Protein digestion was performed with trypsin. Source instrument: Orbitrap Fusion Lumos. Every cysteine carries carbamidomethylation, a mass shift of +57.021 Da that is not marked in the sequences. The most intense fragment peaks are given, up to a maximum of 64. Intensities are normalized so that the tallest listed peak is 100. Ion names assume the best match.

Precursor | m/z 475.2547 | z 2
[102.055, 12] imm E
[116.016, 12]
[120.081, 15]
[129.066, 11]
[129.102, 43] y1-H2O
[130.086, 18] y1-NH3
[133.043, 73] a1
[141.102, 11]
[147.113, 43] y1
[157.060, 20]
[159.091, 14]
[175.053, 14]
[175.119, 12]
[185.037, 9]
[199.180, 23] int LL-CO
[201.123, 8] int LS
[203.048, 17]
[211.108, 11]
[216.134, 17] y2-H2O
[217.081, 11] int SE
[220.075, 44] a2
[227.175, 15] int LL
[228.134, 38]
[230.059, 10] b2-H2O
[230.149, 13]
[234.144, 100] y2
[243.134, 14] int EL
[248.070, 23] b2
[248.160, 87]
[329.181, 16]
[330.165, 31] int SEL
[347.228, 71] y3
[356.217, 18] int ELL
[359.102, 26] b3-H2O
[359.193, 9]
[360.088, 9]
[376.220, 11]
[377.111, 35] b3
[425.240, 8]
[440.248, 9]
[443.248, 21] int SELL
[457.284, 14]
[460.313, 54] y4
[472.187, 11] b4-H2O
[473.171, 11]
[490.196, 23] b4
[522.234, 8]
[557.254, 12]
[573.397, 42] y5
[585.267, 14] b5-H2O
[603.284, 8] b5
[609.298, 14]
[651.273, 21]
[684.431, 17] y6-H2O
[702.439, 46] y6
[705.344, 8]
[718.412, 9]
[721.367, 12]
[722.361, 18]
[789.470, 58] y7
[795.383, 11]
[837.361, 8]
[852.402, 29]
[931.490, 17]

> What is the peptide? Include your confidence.
CSELLLSK
Confidence: very strong

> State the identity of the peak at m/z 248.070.
Ion b2 is the peak at m/z 248.070: the first 2 residues (CS), charge 1+.